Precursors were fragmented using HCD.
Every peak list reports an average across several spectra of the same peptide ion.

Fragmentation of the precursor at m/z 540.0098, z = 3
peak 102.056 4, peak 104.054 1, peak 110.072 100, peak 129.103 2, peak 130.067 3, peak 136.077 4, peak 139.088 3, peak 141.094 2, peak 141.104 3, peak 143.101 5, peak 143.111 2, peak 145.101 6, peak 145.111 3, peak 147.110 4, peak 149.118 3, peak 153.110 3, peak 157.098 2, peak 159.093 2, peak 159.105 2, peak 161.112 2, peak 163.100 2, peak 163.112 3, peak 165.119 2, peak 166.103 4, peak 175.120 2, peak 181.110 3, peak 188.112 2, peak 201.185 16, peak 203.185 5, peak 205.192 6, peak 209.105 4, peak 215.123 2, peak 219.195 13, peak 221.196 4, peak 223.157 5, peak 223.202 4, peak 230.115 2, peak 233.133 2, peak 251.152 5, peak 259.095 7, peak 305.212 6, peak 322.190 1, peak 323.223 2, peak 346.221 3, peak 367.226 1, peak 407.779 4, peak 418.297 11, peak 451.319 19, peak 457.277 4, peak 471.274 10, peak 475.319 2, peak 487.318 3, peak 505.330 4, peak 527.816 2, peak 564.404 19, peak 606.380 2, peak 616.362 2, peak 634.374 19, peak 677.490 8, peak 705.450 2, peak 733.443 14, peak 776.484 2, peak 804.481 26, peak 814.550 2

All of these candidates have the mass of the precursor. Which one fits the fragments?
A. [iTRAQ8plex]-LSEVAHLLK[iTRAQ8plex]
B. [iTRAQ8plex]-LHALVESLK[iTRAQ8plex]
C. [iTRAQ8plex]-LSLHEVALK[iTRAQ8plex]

Choice A, [iTRAQ8plex]-LSEVAHLLK[iTRAQ8plex]. Matched b and y ion counts: 12 for A, 4 for B and 5 for C.

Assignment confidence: 99%
Interpreted peaks:
110.072 H immonium
804.481 b_5
634.374 b_3
451.319 y_1
564.404 y_2
733.443 b_4
418.297 b_1
471.274 b_6++
677.490 y_3
305.212 cleaved tag
223.157 int. HL-CO
251.152 int. HL
102.056 E immonium
505.330 b_2
209.105 int. AH
407.779 y_4++
181.110 int. AH-CO
487.318 b_2-H2O
705.450 a_4
616.362 b_3-H2O
606.380 a_3
527.816 b_7++
814.550 y_4
776.484 a_5
322.190 int. AHL